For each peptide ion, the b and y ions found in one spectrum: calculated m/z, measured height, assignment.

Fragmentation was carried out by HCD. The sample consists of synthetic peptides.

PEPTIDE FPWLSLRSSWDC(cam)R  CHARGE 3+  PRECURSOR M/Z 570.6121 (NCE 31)
(175.119, 59) <y1>
(245.128, 91) <b2>
(335.150, 376) <y2>
(431.208, 38) <b3>
(483.714, 11) <y7++>
(540.256, 28) <y8++>
(583.772, 287) <y9++>
(636.256, 14) <y4>
(640.314, 704) <y10++>
(688.343, 29) <b11++>
(733.354, 999) <y11++>
(781.880, 347) <y12++>
(810.320, 16) <y6>

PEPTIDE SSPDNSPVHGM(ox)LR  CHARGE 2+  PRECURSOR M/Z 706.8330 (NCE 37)
(175.071, 147) <b2>
(175.119, 231) <y1>
(288.203, 117) <y2>
(364.697, 48) <y6++>
(413.224, 285) <y7++>
(435.238, 43) <y3>
(456.740, 161) <y8++>
(492.260, 636) <y4>
(501.194, 91) <b5>
(513.761, 175) <y9++>
(571.275, 155) <y10++>
(619.801, 594) <y11++>
(629.319, 608) <y5>
(663.317, 56) <y12++>
(728.387, 135) <y6>
(825.440, 999) <y7>
(912.472, 223) <y8>
(978.428, 33) <b10>
(1026.515, 161) <y9>
(1141.542, 122) <y10>
(1238.595, 87) <y11>

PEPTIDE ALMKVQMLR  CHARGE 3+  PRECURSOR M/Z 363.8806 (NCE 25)
(175.119, 81) <y1>
(185.128, 167) <b2>
(288.203, 46) <y2>
(323.689, 10) <y5++>
(387.736, 439) <y6++>
(419.243, 123) <y3>
(453.257, 839) <y7++>
(509.799, 172) <y8++>
(547.302, 382) <y4>
(646.370, 999) <y5>
(671.391, 6) <b6>
(774.465, 244) <y6>
(905.506, 21) <y7>

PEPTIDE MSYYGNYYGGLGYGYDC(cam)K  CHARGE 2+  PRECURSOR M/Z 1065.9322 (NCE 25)
(307.143, 273) <y2>
(382.143, 307) <b3>
(422.170, 231) <y3>
(585.234, 170) <y4>
(642.255, 479) <y5>
(708.300, 77) <y12++>
(805.319, 144) <y6>
(862.340, 533) <y7>
(875.364, 76) <y15++>
(879.334, 101) <b7>
(956.896, 155) <y16++>
(975.424, 200) <y8>
(1032.446, 353) <y9>
(1042.397, 99) <b8>
(1089.467, 708) <y10>
(1252.530, 999) <y11>
(1415.594, 264) <y12>
(1529.637, 176) <y13>
(1586.658, 586) <y14>
(1749.721, 168) <y15>

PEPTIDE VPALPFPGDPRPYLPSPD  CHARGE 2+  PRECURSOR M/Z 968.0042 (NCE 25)
(197.128, 60) <b2>
(231.098, 165) <y2>
(268.166, 333) <b3>
(318.130, 7) <y3>
(381.250, 397) <b4>
(415.182, 96) <y4>
(478.302, 36) <b5>
(528.266, 8) <y5>
(625.371, 144) <b6>
(655.822, 87) <y12++>
(722.424, 6) <b7>
(729.357, 18) <y13++>
(760.917, 9) <b14++>
(777.883, 157) <y14++>
(788.383, 15) <y7>
(809.443, 7) <b15++>
(834.425, 68) <y15++>
(852.959, 33) <b16++>
(894.472, 310) <b9>
(918.470, 86) <y17++>
(1041.536, 999) <y9>
(1147.626, 9) <b11>
(1156.563, 11) <y10>
(1213.585, 14) <y11>
(1310.638, 221) <y12>
(1457.706, 37) <y13>
(1520.826, 39) <b14>
(1554.759, 478) <y14>
(1704.911, 10) <b16>
(1738.880, 19) <y16>

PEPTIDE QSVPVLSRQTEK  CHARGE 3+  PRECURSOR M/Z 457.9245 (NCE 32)
(147.113, 276) <y1>
(216.098, 52) <b2>
(276.155, 61) <y2>
(315.166, 16) <b3>
(374.701, 36) <y6++>
(377.203, 26) <y3>
(431.243, 180) <y7++>
(480.777, 192) <y8++>
(498.285, 9) <b9++>
(505.262, 11) <y4>
(529.304, 999) <y9++>
(578.838, 65) <y10++>
(613.330, 12) <b11++>
(622.354, 12) <y11++>
(661.363, 12) <y5>
(748.395, 139) <y6>
(861.479, 265) <y7>
(960.547, 82) <y8>
(1057.600, 39) <y9>